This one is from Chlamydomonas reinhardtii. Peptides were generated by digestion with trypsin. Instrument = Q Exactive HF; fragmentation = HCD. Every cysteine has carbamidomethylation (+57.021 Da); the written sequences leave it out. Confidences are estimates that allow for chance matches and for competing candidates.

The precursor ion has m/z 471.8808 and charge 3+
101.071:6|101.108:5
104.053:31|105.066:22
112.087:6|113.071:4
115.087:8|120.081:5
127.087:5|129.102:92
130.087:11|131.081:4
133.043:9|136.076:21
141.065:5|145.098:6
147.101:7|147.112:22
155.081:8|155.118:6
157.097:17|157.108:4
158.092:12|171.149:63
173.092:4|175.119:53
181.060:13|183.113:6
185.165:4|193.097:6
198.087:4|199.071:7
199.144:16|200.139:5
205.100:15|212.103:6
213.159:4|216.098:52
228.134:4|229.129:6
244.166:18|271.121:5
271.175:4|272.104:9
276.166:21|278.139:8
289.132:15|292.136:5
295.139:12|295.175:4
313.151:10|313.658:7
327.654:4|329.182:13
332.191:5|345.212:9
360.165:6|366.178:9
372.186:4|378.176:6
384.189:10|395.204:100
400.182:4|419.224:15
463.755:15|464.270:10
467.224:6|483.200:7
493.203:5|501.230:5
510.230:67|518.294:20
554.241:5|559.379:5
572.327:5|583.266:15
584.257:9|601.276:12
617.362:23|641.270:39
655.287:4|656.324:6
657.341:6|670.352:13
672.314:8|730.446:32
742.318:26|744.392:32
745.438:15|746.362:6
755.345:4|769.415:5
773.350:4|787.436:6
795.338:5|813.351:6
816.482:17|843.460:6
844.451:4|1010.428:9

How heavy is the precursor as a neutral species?
Using (m/z − 1.00728) × 3, the mass is 1412.621 Da.

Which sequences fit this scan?
KCPGGTATMDGYR (99%)

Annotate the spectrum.
a1	101.108
imm. M	104.053
imm. R-17	112.087
imm. C(cam)	133.043
imm. Y	136.076
y1-18	157.108
y1-17	158.092
y1	175.119
internal GGT-18	198.087
internal PGG	212.103
internal GGT	216.098
b2-18	271.121
b2-17	272.104
b2	289.132
b6-18(2+)	292.136
internal PGGT	313.151
b7-18(2+)	327.654
y3-17	378.176
internal PGGTA	384.189
y3	395.204
b5-17	483.200
y4-17	493.203
y4	510.230
b6-18	583.266
b6	601.276
y5	641.270
b7-17	655.287
b7	672.314
y6	742.318
b8-18	755.345
y7-18	795.338
y7	813.351
y10-18	1010.428

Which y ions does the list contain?
y1, y3, y4, y5, y6 and y7.

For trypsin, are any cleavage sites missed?
After K1; 1 in total.

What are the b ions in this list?
b2, b6 and b7.